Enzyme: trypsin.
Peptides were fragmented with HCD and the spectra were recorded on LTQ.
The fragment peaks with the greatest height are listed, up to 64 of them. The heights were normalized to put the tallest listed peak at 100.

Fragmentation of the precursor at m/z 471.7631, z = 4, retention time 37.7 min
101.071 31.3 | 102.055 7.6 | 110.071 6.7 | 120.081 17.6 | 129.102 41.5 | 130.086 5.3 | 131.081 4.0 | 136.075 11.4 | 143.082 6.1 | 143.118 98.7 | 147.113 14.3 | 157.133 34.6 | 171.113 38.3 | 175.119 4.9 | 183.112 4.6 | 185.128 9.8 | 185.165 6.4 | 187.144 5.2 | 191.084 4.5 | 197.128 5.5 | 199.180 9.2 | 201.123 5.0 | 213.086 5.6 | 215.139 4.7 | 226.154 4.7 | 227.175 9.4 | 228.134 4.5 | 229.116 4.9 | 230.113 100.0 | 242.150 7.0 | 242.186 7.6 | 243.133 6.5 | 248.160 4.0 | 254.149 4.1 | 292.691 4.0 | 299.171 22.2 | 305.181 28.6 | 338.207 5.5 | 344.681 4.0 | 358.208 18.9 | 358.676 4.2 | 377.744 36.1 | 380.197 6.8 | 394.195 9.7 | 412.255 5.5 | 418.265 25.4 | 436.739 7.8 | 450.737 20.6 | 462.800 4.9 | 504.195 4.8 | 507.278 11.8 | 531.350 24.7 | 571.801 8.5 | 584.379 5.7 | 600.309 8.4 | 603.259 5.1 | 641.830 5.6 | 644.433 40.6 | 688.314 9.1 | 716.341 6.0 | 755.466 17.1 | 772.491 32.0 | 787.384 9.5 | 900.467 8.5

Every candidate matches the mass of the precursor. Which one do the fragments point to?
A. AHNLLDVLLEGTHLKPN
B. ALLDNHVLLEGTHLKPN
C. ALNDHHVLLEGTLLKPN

The answer is C.

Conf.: 0.99
Ions assigned: 102.055: imm E; 110.071: imm H; 157.133: a2+; 185.128: b2+; 213.086: y2-NH3+; 230.113: y2+; 292.691: y5++; 299.171: b3+; 358.208: y3+; 394.195: b7++; 450.737: b8++; 504.195: internal NDHH; 507.278: b9++; 571.801: b10++; 584.379: y5+; 600.309: b11++; 641.830: b12-H2O++; 688.314: b6+; 787.384: b7+; 900.467: b8+